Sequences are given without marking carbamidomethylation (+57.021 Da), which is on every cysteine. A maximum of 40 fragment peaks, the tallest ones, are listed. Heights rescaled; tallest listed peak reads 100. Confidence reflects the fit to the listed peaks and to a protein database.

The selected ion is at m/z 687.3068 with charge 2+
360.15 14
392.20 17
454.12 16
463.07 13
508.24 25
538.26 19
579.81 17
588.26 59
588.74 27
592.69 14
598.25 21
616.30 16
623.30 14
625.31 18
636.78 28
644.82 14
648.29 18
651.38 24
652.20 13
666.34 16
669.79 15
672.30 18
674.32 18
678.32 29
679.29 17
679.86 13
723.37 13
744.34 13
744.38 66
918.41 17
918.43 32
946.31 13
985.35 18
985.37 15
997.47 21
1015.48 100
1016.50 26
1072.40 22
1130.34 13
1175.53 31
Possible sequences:
1. TPCPSSPEELEK (confidence 99%)
Chemical formula: C57H92N14O23S
Measured neutral mass: 1372.599 Da
Labelled peaks: 1015.48 (y(9)), 744.38 (y(6)), 588.26 (y(10)++), 918.43 (y(8)), 1175.53 (y(10)), 678.32 (p-H2O++), 636.78 (y(11)++), 508.24 (y(9)++), 997.47 (y(9)-H2O), 985.37 (b(9))

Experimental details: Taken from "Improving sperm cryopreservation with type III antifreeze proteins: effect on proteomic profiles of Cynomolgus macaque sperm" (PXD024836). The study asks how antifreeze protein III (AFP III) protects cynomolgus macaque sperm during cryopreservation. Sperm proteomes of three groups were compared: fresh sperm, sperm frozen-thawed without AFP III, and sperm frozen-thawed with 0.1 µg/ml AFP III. Recorded for this sample: organism: Macaca fascicularis; material: sperm. Protease used: trypsin. Data were collected on timsTOF Pro.